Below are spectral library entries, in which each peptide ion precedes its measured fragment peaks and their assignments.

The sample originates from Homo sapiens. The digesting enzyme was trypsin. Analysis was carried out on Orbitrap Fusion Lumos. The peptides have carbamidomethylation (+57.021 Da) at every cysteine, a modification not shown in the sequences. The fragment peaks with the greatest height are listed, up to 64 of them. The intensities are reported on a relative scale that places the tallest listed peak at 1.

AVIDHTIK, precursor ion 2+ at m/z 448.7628
143.118|1.00 = a2;726.413|0.78 = y6;613.330|0.37 = y5;171.113|0.26 = b2
498.304|0.24 = y4;467.225|0.20 = IDHT internal;363.711|0.18 = y6²⁺;708.403|0.14 = y6-H2O
562.299|0.13;147.113|0.11 = y1;361.245|0.10 = y3;580.309|0.10
413.246|0.08 = y7²⁺;366.178|0.08 = IDH internal;480.293|0.08 = y4-H2O;130.086|0.07 = y1-NH3
595.320|0.07 = y5-H2O;354.141|0.06 = DHT internal;185.165|0.06 = VI-CO internal;129.102|0.05 = y1-H2O
239.114|0.05 = HT internal;336.131|0.05 = DHT-H2O internal;825.482|0.05 = y7;637.330|0.05 = b6
110.071|0.04 = immonium H;253.093|0.04 = DH internal;536.283|0.04 = b5;619.319|0.04 = b6-H2O
552.314|0.03;423.200|0.03;260.197|0.03 = y2;354.706|0.02 = y6-H2O²⁺
534.303|0.02;439.231|0.02;690.391|0.02;596.315|0.02
732.402|0.02 = b7-H2O;798.410|0.02;229.118|0.02 = ID internal;352.199|0.02 = HTI internal
431.204|0.02;307.169|0.02 = y5²⁺;221.103|0.02 = HT-H2O internal;586.330|0.02
249.655|0.02 = y4²⁺;421.221|0.01;399.710|0.01;508.288|0.01 = a5
187.144|0.01;566.295|0.01;382.136|0.01;422.207|0.01
334.190|0.01 = HTI-H2O internal;544.288|0.01;213.160|0.01 = VI internal;679.377|0.01
593.309|0.01;661.365|0.01
How sure: almost certain

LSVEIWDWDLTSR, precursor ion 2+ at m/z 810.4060
1078.494|1.00 = y8;892.415|0.43 = y7;777.388|0.39 = y6;1191.577|0.37 = y9
1320.621|0.27 = y10;429.234|0.26 = b4;282.181|0.25 = b3-H2O;504.282|0.22
476.283|0.21 = y4;229.118|0.17 = VE internal;201.123|0.17 = b2;316.150|0.15 = SVE internal
284.139|0.13;256.144|0.10;591.310|0.10 = y5;401.239|0.08 = a4
159.091|0.08 = immonium W;187.107|0.08 = SV internal;411.222|0.07 = b4-H2O;1419.687|0.07 = y11
173.128|0.07 = a2;363.199|0.06 = y3;407.229|0.06;159.112|0.06 = SV-CO internal
175.118|0.05 = y1;945.517|0.05;215.139|0.05 = LT internal;262.151|0.05 = y2
1302.613|0.05 = y10-H2O;183.113|0.04 = b2-H2O;243.134|0.04 = EI internal;342.203|0.04 = VEI internal
617.366|0.04;514.323|0.04 = a5;497.299|0.03;1061.475|0.03 = y8-NH3
1370.690|0.03;530.237|0.03;1336.706|0.03;1506.724|0.03 = y12
302.114|0.03 = WD internal;447.203|0.03;1173.635|0.03;425.240|0.03
376.186|0.03;1060.489|0.03 = y8-H2O;136.075|0.03;300.191|0.03 = b3
298.139|0.02 = SVE-H2O internal;1072.603|0.02;542.317|0.02 = b5;251.149|0.02
398.220|0.02;524.307|0.02 = b5-H2O;312.156|0.02;415.197|0.02 = IWD internal
486.269|0.02;178.219|0.02;959.511|0.02;1076.555|0.02
197.128|0.02 = LT-H2O internal;946.508|0.02;875.393|0.02 = y7-NH3;272.174|0.02
How sure: almost certain

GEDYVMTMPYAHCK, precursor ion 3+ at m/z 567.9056
775.355|1.00 = y6;922.489|0.79;185.164|0.51;244.165|0.34
159.076|0.34 = a2;213.159|0.33;747.395|0.32;631.344|0.31
1007.449|0.28 = y8;187.071|0.28 = b2;251.102|0.28;744.909|0.28
159.091|0.27;949.458|0.25;143.117|0.25;279.134|0.24
141.065|0.24;279.097|0.21;1138.492|0.20 = y9;230.113|0.19
302.098|0.18 = b3;212.102|0.17;388.181|0.16 = y6²⁺;340.199|0.16
175.118|0.15;378.165|0.15 = DYV internal;455.191|0.15;726.370|0.14
906.404|0.13 = y7;444.203|0.12 = y3;688.362|0.12;307.144|0.12 = y2
147.112|0.11 = y1;862.432|0.11;1261.674|0.11;235.143|0.11
743.380|0.10;498.254|0.10;848.400|0.10;324.230|0.10
515.237|0.10 = y4;215.139|0.10;233.095|0.09;794.431|0.09
835.469|0.09;830.417|0.09;226.118|0.09;648.361|0.09
186.087|0.09;228.134|0.09;171.112|0.08;235.108|0.08
907.394|0.08;211.144|0.08;408.193|0.08;794.943|0.08
332.162|0.08 = VMT internal;559.769|0.08;215.084|0.08;627.295|0.08
678.309|0.08 = y5;323.171|0.08;205.100|0.07;647.359|0.07
How sure: almost certain

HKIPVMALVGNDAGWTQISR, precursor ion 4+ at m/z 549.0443
604.341|1.00 = y5;159.092|0.88 = immonium W;847.441|0.75 = y7;856.530|0.67
626.423|0.50;503.294|0.48 = y4;242.150|0.44 = QI internal;375.234|0.33 = y3
445.768|0.29 = b8²⁺;790.418|0.27 = y6;262.151|0.22 = y2;373.190|0.18
638.348|0.17 = b12²⁺;175.119|0.16 = y1;725.490|0.16;389.224|0.14 = b7²⁺
890.527|0.14 = b8;489.243|0.13;187.144|0.13;185.165|0.13
519.327|0.13;431.771|0.12;379.246|0.12 = b3;225.123|0.12
776.352|0.12;919.516|0.11;829.432|0.11 = y7-H2O;495.299|0.10 = b9²⁺
858.520|0.10;235.108|0.10;483.792|0.09;661.325|0.09
702.874|0.09 = b14²⁺ iso1;287.099|0.09 = GND internal;244.108|0.09 = GW internal;682.352|0.09
266.162|0.09 = b2;989.590|0.08 = b9;230.114|0.08 = TQ internal;386.166|0.08 = VGND internal
187.086|0.08;795.426|0.08 = b15²⁺;438.760|0.08;197.128|0.07 = PV internal
169.133|0.07 = PV-CO internal;778.452|0.07;962.431|0.07;560.284|0.07
700.372|0.07;575.369|0.07 = b5;777.449|0.06 = b7;967.554|0.06
587.317|0.06 = y5-NH3;918.478|0.06 = y8;581.333|0.06;216.114|0.06 = GW-CO internal
835.455|0.06;512.289|0.06 = PVMAL internal;606.338|0.06;270.071|0.06
702.378|0.06 = b14²⁺;772.400|0.06;415.229|0.06;1032.608|0.06
How sure: almost certain

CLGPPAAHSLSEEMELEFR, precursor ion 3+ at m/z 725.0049
246.127|1.00 = a2;1222.640|0.89;849.482|0.50;1169.510|0.43 = y9
199.180|0.38;1036.579|0.36;178.217|0.34;472.289|0.32
950.450|0.29 = y17²⁺;1122.598|0.28;274.121|0.27 = b2;675.349|0.23 = y5-H2O
962.569|0.20;175.118|0.20 = y1;227.103|0.20;1506.691|0.20 = y12
658.428|0.19;921.932|0.19 = y16²⁺;674.852|0.19;322.187|0.17 = y2
197.128|0.17;1369.624|0.16 = y11;1165.616|0.16;531.267|0.16
686.412|0.16;892.517|0.15;979.566|0.15;1123.582|0.15
1282.616|0.14 = y10;953.431|0.13 = y7;451.231|0.13 = y3;1009.477|0.13
331.144|0.12 = b3;387.131|0.12;719.350|0.12;169.133|0.11
206.089|0.10;172.477|0.10;182.082|0.09
How sure: almost certain